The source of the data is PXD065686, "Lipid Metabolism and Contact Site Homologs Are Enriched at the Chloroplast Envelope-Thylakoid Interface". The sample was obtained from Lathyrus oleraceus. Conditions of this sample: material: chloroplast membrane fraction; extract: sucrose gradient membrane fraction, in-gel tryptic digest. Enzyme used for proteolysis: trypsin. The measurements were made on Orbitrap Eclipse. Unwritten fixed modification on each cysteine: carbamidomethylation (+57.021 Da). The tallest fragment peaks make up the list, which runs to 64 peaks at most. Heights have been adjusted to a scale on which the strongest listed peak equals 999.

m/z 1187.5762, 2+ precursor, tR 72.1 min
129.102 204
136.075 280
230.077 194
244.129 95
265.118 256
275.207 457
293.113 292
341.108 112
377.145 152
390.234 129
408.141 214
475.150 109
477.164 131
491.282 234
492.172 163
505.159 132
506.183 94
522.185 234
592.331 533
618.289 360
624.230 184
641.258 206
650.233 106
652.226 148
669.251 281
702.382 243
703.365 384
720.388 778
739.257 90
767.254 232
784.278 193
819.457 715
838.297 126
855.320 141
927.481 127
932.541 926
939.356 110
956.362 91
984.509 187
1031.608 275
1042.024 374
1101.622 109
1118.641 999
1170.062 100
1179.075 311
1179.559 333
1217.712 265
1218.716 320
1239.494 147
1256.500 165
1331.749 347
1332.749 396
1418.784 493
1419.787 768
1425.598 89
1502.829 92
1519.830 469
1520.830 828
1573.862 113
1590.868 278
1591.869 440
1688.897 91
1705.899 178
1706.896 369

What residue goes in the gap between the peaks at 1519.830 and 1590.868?
The difference is 71.038, which corresponds to alanine (A), residue mass 71.037.

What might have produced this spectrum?
YEDNFDATSNVSVLVQTTDKK (confident)

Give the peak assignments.
- 129.102: y1-H2O
- 136.075: Y immonium
- 230.077: internal DN
- 244.129: internal DK
- 265.118: a2
- 275.207: y2
- 293.113: b2
- 377.145: internal DNF
- 390.234: y3
- 408.141: b3
- 491.282: y4
- 492.172: internal DNFD
- 505.159: b4-NH3
- 522.185: b4
- 592.331: y5
- 641.258: a5
- 652.226: b5-NH3
- 669.251: b5
- 702.382: y6-H2O
- 703.365: y6-NH3
- 720.388: y6
- 767.254: b6-NH3
- 784.278: b6
- 819.457: y7
- 855.320: b7
- 932.541: y8
- 956.362: b8
- 1031.608: y9
- 1101.622: y10-NH3
- 1118.641: y10
- 1217.712: y11
- 1218.716: y11 13C
- 1256.500: b11
- 1331.749: y12
- 1332.749: y12 13C
- 1418.784: y13
- 1419.787: y13 13C
- 1519.830: y14
- 1520.830: y14 13C
- 1590.868: y15
- 1591.869: y15 13C
- 1705.899: y16

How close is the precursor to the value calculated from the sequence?
The computed m/z is 1187.5741; the error is therefore +1.8 ppm.